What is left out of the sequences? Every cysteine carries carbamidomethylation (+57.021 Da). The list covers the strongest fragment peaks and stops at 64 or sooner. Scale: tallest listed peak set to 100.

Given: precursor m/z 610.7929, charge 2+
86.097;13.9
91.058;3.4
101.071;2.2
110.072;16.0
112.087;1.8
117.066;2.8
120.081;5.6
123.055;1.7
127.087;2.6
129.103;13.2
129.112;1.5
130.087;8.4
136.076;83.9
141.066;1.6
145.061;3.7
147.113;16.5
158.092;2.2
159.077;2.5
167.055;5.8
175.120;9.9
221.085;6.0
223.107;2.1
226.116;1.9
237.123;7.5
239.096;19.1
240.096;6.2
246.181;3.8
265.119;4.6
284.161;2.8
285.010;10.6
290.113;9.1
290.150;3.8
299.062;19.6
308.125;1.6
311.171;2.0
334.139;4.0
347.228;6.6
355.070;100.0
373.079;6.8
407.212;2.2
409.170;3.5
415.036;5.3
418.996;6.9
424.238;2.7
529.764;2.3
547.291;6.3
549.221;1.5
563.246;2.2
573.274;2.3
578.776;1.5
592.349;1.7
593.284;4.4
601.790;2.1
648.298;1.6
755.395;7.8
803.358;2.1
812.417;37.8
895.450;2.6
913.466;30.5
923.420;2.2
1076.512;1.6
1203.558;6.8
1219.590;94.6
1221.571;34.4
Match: GSYTGGSTYTVK
Probability: 0.99
Chemical formula: C53H81N13O20; Theoretical neutral mass: 1219.5721 Da; Explained intensity: 35%; Cleavages seen: 7 of 11; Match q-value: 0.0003; Neutral mass: 1219.571 Da
Fragment matches: 147.113 [y_1], 246.181 [y_2], 347.228 [y_3], 755.395 [y_7], 812.417 [y_8], 913.466 [y_9], 145.061 [b_2], 308.125 [b_3], 409.170 [b_4], 129.103 [y_1-H2O], 130.087 [y_1-NH3], 895.450 [y_9-H2O], 529.764 [y_10-H2O^2], 573.274 [y_11-H2O^2], 290.113 [b_3-H2O], 117.066 [a_2], 601.790 [parent-H2O^2], 136.076 [imm(Y)]

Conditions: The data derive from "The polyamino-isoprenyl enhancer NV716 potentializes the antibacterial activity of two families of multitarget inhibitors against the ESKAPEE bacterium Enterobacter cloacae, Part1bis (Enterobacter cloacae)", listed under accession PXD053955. Species: Enterobacter cloacae. The sample: strain: ATCC 23355; material: cell lysate; extract: streptavidin enrichment of click-labelled proteins. Proteins were cut into peptides with trypsin. The mass spectrometer was Q Exactive Plus. The software merged each recognised isotope cluster into one peak at charge 1.